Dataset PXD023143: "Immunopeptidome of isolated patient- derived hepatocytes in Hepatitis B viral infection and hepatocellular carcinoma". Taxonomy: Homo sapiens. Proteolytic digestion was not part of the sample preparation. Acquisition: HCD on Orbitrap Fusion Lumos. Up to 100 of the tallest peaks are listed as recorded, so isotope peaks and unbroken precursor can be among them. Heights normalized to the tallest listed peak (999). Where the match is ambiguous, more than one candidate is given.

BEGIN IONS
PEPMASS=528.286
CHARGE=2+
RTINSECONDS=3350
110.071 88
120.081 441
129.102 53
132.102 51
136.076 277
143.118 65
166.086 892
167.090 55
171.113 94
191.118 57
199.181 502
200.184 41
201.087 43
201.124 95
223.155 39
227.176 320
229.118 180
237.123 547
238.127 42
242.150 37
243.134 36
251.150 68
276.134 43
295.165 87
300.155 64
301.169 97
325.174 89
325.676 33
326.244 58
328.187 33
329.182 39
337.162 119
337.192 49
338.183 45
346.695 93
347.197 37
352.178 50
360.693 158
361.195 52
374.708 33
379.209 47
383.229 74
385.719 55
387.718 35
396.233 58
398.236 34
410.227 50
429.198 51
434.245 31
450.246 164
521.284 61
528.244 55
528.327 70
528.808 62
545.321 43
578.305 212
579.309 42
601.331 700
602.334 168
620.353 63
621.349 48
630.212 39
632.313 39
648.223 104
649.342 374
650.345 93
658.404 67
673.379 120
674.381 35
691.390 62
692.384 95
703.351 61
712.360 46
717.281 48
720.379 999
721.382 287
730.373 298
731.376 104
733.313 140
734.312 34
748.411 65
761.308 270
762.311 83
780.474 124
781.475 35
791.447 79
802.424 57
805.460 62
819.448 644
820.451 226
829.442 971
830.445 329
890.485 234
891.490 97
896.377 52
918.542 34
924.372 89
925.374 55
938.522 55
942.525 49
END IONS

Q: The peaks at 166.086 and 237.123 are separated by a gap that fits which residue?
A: They sit 71.037 apart, and that matches alanine (A) (residue mass 71.037).

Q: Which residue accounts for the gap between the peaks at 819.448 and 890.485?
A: Gap of 71.037 observed, consistent with residue mass 71.037 for alanine (A).

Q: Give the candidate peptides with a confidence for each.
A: AQHLQAAVAF
Match confidence: confident, 99%

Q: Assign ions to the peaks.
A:
110.071	immonium H
120.081	immonium F
143.118	AV-CO internal
166.086	y1
167.090	y1 13C
171.113	AV internal
223.155	HL-CO internal
237.123	y2
238.127	y2 13C
242.150	LQ internal
251.150	HL internal
325.174	b6²⁺
325.676	b6²⁺ 13C
337.162	b3
352.178	b7-NH3²⁺
360.693	b7²⁺
361.195	b7²⁺ 13C
379.209	QHL internal
410.227	b8²⁺
450.246	b4
578.305	b5
579.309	b5 13C
621.349	a6
632.313	b6-NH3
649.342	b6
650.345	b6 13C
692.384	a7
703.351	b7-NH3
720.379	b7
721.382	b7 13C
802.424	b8-NH3
819.448	b8
820.451	b8 13C
890.485	b9
891.490	b9 13C
Probably co-isolated: LIVEPSREL/2 at m/z 528.31, with y1 132.102, b2 227.176, b3 326.244, y5 601.331, y6 730.373, y7 829.442, y8 942.525